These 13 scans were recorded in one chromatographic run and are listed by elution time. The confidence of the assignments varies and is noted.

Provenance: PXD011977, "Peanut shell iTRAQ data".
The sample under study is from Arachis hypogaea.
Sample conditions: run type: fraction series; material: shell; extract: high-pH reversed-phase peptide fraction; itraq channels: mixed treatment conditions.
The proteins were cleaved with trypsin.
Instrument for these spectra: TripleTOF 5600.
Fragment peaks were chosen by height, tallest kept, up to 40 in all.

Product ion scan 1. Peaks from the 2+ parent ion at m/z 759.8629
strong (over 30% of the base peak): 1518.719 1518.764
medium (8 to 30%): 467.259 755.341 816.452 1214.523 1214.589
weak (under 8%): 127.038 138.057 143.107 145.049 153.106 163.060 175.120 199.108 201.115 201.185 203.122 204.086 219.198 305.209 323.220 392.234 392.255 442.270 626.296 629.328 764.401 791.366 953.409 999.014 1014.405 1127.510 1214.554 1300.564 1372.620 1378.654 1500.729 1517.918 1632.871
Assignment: (+304.21)-SLSGDESYNSR
ID confidence: 0.90
Modifications: an iTRAQ 8-plex tag on the N-terminus; Matched intensity: 11%; Order not fixed by the main ion series: S3-D5, S7-S10
Explained peaks:
y1	175.120
y5	626.296
y6	755.341
y9	1014.405
y10	1127.510
b1	392.255
b5	764.401

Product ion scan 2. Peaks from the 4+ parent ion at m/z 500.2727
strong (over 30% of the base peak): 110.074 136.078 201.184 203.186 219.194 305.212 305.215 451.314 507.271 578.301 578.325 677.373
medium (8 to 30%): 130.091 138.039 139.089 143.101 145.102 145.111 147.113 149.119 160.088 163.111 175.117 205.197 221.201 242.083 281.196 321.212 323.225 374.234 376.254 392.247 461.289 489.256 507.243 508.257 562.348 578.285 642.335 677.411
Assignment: (+304.21)-SDAVILDANGSAEK(+304.21)
ID confidence: 0.90
Modifications: an iTRAQ 8-plex tag on the N-terminus and an iTRAQ 8-plex tag on K14; Matched intensity: 38%; Protein: MBD domain-containing protein (Ahy_A07g037392, A0A445CIM7); Order not fixed by the main ion series: I5-E13
Explained peaks:
y1	451.314
b1	392.247
b2	507.271
b3	578.301
b4	677.373
y2-H2O	562.348
b2-H2O	489.256
intact tag	305.212

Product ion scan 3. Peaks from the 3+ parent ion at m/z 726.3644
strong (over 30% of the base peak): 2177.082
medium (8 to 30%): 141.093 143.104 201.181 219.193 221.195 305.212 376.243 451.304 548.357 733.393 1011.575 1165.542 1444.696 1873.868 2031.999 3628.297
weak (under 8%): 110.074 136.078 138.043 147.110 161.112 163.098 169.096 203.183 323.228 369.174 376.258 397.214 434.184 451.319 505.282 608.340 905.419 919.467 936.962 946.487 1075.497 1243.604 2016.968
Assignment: (+304.21)-AELDEGMDEEFRK(+304.21)
ID confidence: 0.90
Modifications: an iTRAQ 8-plex tag on the N-terminus and an iTRAQ 8-plex tag on K13; Matched intensity: 39%; Protein: PSP proline-rich domain-containing protein (Ahy_B10g101019, A0A444WYE0); Order not fixed by the main ion series: E2-D4, E5-G6, M7-D8, E9-R12
Explained peaks:
y1	451.319
y9	1444.696
b1	376.243
b4	733.393
b6	919.467
b8	1165.542
prec	2177.082
intact tag	305.212

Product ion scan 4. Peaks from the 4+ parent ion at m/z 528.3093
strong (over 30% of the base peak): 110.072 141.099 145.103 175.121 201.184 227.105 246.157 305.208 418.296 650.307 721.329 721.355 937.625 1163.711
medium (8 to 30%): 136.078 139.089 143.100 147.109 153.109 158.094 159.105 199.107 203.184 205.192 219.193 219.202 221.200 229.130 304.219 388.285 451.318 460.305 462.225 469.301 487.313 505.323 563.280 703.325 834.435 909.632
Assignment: (+304.21)-LSK(+304.21)PEILASTTDAR
ID confidence: 0.99
Modifications: an iTRAQ 8-plex tag on the N-terminus and an iTRAQ 8-plex tag on K3; Matched intensity: 49%; Protein: N-acyl-aliphatic-L-amino acid amidohydrolase (Ahy_A10g049332, A0A445B6X6); Order not fixed by the main ion series: P4-E5, T11-D12
Explained peaks:
y1	175.121
y2	246.157
y4	462.225
y5	563.280
y6	650.307
y7	721.355
y8	834.435
b1	418.296
b2	505.323
b3	937.625
b5	1163.711
y1-NH3	158.094
y2-NH3	229.130
y7-H2O	703.325
b2-H2O	487.313
b3-H2O^2+	460.305
a3	909.632

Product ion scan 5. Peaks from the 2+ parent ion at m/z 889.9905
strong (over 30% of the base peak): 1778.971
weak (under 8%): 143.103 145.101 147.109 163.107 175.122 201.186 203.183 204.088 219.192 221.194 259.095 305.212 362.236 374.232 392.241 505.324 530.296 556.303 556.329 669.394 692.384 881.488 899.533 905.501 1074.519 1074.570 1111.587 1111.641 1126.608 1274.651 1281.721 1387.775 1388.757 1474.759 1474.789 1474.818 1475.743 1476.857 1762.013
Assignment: (+304.21)-SLSLSEQSINQLR
ID confidence: 0.90
Modifications: an iTRAQ 8-plex tag on the N-terminus; Matched intensity: 66%; Order not fixed by the main ion series: S3-L4, S5-I9, N10-L12
Explained peaks:
y1	175.122
y4	530.296
y9	1074.570
y11	1274.651
y12	1387.775
b1	392.241
b2	505.324
b11-NH3	1474.759
prec-NH3^2+	881.488
prec	1778.971
intact tag	305.212

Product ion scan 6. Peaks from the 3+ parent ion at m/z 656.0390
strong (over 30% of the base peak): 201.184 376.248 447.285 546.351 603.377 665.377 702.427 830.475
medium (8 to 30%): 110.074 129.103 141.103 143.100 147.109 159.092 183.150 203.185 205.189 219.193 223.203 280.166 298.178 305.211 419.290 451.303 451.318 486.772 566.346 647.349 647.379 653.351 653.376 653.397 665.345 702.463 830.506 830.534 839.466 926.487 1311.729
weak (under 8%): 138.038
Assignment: (+304.21)-AAVGVQPLSWSDK(+304.21)
ID confidence: 0.99
Modifications: an iTRAQ 8-plex tag on the N-terminus and an iTRAQ 8-plex tag on K13; Matched intensity: 53%; Order not fixed by the main ion series: V5-Q6, P7-L8
Explained peaks:
y1	451.318
y2	566.346
y3	653.376
y4	839.466
y5	926.487
b1	376.248
b2	447.285
b3	546.351
b4	603.377
b6	830.506
a2	419.290
PLS-H2O internal	280.166
PLS internal	298.178
W immonium	159.092
intact tag	305.211

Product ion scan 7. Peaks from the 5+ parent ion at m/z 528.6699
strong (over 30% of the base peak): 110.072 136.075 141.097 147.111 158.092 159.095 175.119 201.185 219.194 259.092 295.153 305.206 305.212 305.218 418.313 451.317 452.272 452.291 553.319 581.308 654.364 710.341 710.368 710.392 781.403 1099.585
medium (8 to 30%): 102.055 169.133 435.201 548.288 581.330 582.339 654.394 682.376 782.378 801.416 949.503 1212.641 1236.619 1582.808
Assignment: (+304.21)-LEAEIYDHQHHMGLLIMER
ID confidence: 0.90
Modifications: an iTRAQ 8-plex tag on the N-terminus; Matched intensity: 27%; Order not fixed by the main ion series: L1-Q9, H11-L15, M17-E18
Explained peaks:
y1	175.119
y3	435.201
y4	548.288
y9	1099.585
y10	1236.619
y1-NH3	158.092
E immonium	102.055
H immonium	110.072
Y immonium	136.075
intact tag	305.212

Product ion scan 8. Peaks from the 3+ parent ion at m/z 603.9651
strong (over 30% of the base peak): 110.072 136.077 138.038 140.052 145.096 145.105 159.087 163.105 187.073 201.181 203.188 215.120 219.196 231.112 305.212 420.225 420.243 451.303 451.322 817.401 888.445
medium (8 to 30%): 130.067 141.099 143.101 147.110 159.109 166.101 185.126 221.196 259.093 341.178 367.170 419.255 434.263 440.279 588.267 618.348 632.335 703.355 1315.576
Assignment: (+304.21)-DPDANALEFTQVEG
ID confidence: 0.90
Modifications: an iTRAQ 8-plex tag on the N-terminus; Matched intensity: 19%; Protein: VOC domain-containing protein (Ahy_A01g001672, A0A445EP11); Order not fixed by the main ion series: P2-A4, L7-G14
Explained peaks:
b1	420.243
b4	703.355
b5	817.401
b6	888.445
y2-H2O	187.073
intact tag	305.212

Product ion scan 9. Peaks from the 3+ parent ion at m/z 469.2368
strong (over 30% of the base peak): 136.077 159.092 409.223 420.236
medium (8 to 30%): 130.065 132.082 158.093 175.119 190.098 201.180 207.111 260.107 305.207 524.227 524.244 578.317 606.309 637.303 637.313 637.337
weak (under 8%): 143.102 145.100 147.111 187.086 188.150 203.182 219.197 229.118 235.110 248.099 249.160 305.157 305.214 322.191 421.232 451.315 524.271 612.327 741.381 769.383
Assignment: (+304.21)-DWYLDSFR
ID confidence: 0.99
Modifications: an iTRAQ 8-plex tag on the N-terminus; Matched intensity: 70%; Order not fixed by the main ion series: none
Explained peaks:
y1	175.119
y2	322.191
y3	409.223
y4	524.244
y5	637.337
b1	420.236
b2	606.309
b3	769.383
y1-NH3	158.093
y2-NH3	305.157
a2	578.317
a3	741.381
SF-CO internal	207.111
LD internal	229.118
SF internal	235.110
Y immonium	136.077
W immonium	159.092
intact tag	305.214

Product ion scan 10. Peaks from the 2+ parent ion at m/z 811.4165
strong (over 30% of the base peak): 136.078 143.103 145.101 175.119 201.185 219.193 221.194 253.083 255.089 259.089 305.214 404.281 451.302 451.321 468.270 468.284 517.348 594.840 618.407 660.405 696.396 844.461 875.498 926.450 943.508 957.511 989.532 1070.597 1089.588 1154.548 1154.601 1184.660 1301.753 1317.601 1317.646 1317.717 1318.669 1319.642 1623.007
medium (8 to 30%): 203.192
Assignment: (+304.21)-YVEFNLVYDR
ID confidence: 0.99
Modifications: an iTRAQ 8-plex tag on the N-terminus; Matched intensity: 17%; Protein: coproporphyrinogen oxidase (Ahy_B07g088937, A0A444YFW7); Order not fixed by the main ion series: V2-E3, F4-N5, V7-D9
Explained peaks:
y1	175.119
y9	1154.601
b1	468.284
b3	696.396
b5	957.511
b6	1070.597
Y immonium	136.078

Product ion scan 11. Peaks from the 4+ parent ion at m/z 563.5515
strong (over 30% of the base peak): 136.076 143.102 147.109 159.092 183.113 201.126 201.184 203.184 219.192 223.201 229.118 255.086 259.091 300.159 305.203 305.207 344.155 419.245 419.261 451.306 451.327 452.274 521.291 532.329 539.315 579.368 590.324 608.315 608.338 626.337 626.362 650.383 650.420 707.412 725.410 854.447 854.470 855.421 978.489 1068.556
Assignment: (+304.21)-FSSVEVDLAAMM(+15.99)AQK(+304.21)
ID confidence: 0.65
Other candidates: (+304.21)-FSSVEVDLAAM(+15.99)MAQK(+304.21) (prob. 0.35)
Same sequence; the site is what is uncertain.
Explained peaks (best match):
y1	451.306
y2	579.368
y3	650.420
b1	452.274
b2	539.315
b3	626.337
b4	725.410
b5	854.447
b7	1068.556
b2-H2O	521.291
b3-H2O	608.338
b4-H2O	707.412

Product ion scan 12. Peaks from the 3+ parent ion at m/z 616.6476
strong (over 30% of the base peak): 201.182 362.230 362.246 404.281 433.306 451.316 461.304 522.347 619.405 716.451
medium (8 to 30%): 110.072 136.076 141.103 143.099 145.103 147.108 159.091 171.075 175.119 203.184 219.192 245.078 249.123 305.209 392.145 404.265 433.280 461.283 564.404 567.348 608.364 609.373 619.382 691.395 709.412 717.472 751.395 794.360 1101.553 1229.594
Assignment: (+304.21)-VYITSWDEFVER
ID confidence: 0.90
Modifications: an iTRAQ 8-plex tag on the N-terminus; Matched intensity: 12%; Protein: Signal recognition particle 9 kDa protein (Ahy_A02g008880, A0A445EFE7); Order not fixed by the main ion series: I3-W6, D7-E11
Explained peaks:
y1	175.119
y6	794.360
b1	404.281
b2	567.348
Y immonium	136.076
W immonium	159.091

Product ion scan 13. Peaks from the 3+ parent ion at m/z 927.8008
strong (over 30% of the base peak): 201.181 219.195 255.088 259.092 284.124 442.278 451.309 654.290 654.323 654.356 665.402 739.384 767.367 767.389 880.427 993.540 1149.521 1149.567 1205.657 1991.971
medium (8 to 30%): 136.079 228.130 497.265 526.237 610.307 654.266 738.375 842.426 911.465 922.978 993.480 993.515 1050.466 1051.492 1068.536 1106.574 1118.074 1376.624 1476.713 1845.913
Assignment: (+304.21)-SFDPELIVYNAGTDILDGDPLGR
ID confidence: 0.60
Other candidates: something else (prob. 0.40)
Explained peaks:
y4	442.278
y8	842.426
b3	654.323
b5	880.427
b6	993.515
b7	1106.574
b8	1205.657
Y immonium	136.079